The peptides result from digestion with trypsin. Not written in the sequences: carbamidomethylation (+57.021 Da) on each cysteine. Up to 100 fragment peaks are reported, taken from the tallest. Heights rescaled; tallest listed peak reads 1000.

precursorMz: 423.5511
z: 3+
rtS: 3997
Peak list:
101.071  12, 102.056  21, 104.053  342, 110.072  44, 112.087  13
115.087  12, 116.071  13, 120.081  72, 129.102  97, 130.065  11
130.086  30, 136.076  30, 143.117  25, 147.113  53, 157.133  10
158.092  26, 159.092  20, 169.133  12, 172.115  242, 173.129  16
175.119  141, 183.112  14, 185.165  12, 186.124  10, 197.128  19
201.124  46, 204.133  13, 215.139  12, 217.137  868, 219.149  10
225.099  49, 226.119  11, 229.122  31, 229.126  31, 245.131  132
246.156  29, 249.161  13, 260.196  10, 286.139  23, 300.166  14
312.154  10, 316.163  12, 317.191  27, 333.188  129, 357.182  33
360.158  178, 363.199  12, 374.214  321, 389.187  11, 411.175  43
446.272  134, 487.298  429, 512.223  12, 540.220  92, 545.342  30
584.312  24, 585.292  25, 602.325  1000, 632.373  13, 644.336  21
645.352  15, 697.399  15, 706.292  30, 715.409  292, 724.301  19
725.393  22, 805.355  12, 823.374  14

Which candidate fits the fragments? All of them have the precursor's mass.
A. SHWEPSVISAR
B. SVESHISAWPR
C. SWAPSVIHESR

A, SHWEPSVISAR. b and y ions matched: 11 for A, 1 for B and 1 for C.

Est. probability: 0.99
Labelled peaks: {"102.056": "imm(E)", "110.072": "imm(H)", "112.087": "imm(R-NH3)", "158.092": "y1-NH3", "159.092": "imm(W)", "175.119": "y1", "225.099": "b2", "229.126": "y2-NH3", "246.156": "y2", "316.163": "y3-NH3", "333.188": "y3", "411.175": "b3", "446.272": "y4", "512.223": "a4", "540.220": "b4", "545.342": "y5", "632.373": "y6", "706.292": "b6-H2O", "724.301": "b6", "805.355": "b7-H2O", "823.374": "b7"}